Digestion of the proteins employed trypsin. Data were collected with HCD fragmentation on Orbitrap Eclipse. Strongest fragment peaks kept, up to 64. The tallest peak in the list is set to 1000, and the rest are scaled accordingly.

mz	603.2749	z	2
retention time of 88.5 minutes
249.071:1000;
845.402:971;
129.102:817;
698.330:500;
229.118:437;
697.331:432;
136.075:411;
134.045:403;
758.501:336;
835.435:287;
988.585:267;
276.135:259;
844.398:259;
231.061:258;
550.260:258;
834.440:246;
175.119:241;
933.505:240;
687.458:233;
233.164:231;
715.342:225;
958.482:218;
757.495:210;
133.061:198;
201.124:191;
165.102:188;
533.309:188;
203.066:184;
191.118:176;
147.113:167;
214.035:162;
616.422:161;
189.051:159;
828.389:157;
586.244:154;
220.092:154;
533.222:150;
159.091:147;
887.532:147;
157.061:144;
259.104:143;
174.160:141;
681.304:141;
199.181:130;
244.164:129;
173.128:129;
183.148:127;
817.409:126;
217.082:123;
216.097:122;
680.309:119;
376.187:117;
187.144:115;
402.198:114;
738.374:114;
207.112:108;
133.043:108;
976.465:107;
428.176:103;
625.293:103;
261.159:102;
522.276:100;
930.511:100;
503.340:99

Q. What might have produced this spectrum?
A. KSGNYFFLDD
How sure: 99%

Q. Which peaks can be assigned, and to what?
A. y2 = 249.071, b6 = 697.331, imm(Y) = 136.075, y1 = 134.045, b7 = 844.398, y2-H2O = 231.061, b5 = 550.260, internal SGN = 259.104, b6-NH3 = 680.309, internal FLD = 376.187

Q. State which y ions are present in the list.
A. y1 and y2.

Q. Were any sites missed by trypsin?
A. 1; cleavage was missed after K1.

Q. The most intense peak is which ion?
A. It is y2 at m/z 249.071: the last 2 residues (DD), charge 1+.